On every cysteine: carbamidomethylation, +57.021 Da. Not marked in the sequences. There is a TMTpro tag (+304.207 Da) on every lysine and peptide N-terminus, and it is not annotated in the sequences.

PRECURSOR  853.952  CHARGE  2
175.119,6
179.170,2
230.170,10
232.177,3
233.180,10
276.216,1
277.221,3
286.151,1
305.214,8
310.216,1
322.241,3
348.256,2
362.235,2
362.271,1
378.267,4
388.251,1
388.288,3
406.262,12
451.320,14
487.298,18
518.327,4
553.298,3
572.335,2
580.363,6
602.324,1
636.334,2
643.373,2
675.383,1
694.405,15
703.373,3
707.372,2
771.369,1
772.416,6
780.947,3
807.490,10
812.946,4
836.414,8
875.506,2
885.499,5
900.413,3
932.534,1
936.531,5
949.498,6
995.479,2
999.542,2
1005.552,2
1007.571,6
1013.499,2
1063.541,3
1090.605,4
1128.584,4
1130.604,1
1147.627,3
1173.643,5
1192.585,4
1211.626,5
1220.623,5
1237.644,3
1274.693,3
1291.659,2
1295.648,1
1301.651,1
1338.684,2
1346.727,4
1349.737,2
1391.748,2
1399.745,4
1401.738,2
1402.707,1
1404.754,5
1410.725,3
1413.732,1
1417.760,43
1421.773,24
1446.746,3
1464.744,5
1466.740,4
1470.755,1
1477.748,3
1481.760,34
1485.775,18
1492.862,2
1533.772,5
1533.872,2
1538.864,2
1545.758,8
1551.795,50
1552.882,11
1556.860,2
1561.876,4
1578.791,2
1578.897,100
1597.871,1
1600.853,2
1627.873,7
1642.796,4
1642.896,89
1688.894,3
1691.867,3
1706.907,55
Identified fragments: 451.320 -> y1 | 580.363 -> y2 | 694.405 -> y3 | 807.490 -> y4 | 936.531 -> y5 | 1007.571 -> y6 | 1301.651 -> y8 | 406.262 -> b1 | 553.298 -> b2 | 771.369 -> b4 | 900.413 -> b5 | 1013.499 -> b6 | 1090.605 -> y7-CH4SO | 1237.644 -> y8-CH4SO | 636.334 -> b3-CH4SO | 707.372 -> b4-CH4SO | 836.414 -> b5-CH4SO | 949.498 -> b6-CH4SO | 995.479 -> b6-H2O | 1063.541 -> b7-CH4SO | 1192.585 -> b8-CH4SO | 378.267 -> a1 | 305.214 -> tag ion
Shortlist:
  TM(+15.99)M(+15.99)AEINEK | 0.90
Modified residues: oxidation on M2 and oxidation on M3
Chemical formula: C59[13C]14H125N13[15N]4O24S2
Monoisotopic mass: 1705.8876 Da
Intensity explained: 16%
Source protein: Flavin-containing monooxygenase (LOC103050505, A0A9F2RBE5)
Species: Python bivittatus
Measured neutral mass: 1705.889 Da

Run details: Sample organism: Python bivittatus. The sample: material: heart ventricle tissue; mixed: pooled feeding timepoints (TMT multiplex). Enzyme used for proteolysis: trypsin. Instrument | Q Exactive HF-X. Peaks come from MaxQuant's processed lists, in which most multiply charged fragments are given as 1+.